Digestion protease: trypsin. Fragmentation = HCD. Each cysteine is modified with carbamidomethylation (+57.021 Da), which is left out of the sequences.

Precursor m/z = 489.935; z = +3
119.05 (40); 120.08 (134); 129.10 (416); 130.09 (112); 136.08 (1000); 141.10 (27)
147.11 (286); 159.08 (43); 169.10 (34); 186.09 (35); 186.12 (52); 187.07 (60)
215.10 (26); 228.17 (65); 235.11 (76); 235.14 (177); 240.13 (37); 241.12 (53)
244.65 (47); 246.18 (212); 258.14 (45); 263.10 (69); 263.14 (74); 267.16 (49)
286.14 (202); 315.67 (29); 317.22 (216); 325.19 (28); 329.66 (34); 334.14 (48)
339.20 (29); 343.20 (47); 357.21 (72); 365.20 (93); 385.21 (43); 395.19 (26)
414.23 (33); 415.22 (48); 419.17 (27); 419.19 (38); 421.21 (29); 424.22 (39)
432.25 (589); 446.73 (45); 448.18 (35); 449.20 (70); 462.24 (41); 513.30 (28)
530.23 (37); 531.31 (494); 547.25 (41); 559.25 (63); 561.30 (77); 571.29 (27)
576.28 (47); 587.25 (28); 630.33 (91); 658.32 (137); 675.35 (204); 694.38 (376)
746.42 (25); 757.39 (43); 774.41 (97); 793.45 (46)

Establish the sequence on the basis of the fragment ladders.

The 3+ precursor at m/z 489.935 corresponds to a neutral mass of 1466.783 Da.

y series, C-terminal end first, starting from the mass of water plus a proton (19.018):
y1 147.11: +128.09 = K
y2 246.18: +99.07 = V
y3 317.22: +71.04 = A
y4 432.25: +115.03 = D
y5 531.31: +99.06 = V
y6 694.38: +163.07 = Y
y7 793.45: +99.07 = V
From the final y ion to the whole peptide (MH+): 674.34 = a gap (residues unknown)

b ions in order from the N-terminus, measured from a proton (1.007):
b2 228.17: +227.16 = a gap that could be K + V
b3 343.20: +115.03 = D
b5 561.30: +218.10 = a gap that could be A + F
b6 675.35: +114.05 = N
b7 774.41: +99.06 = V

Together the steps give <227.16>D<218.10>NVYVDAVK, with each open stretch written as its mass.

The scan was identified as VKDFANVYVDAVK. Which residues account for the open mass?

The gap of 227.16 is VK, calculated 227.163.
The gap of 218.10 is FA, calculated 218.106.
Total: 1466.777 Da calculated, 1466.783 Da from the precursor.

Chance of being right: 99%
Fragment matches: 120.08 = imm F, 129.10 = y1-H2O, 130.09 = y1-NH3, 136.08 = imm Y, 147.11 = y1, 159.08 = internal DA-CO, 186.09 = internal AN, 187.07 = internal DA, 215.10 = internal VD, 228.17 = b2, 235.11 = internal DF-CO, 235.14 = internal VY-CO, 246.18 = y2, 263.10 = internal DF, 263.14 = internal VY, 286.14 = internal VDA, 317.22 = y3, 325.19 = b3-H2O, 329.66 = b6-NH3++, 334.14 = internal DFA, 343.20 = b3, 385.21 = internal VDAV, 414.23 = y4-H2O, 415.22 = y4-NH3, 432.25 = y4, 448.18 = internal DFAN, 449.20 = internal YVDA, 462.24 = internal KDFA, 513.30 = y5-H2O, 531.31 = y5, 561.30 = b5, 658.32 = b6-NH3, 675.35 = b6, 694.38 = y6, 746.42 = a7, 757.39 = b7-NH3, 774.41 = b7, 793.45 = y7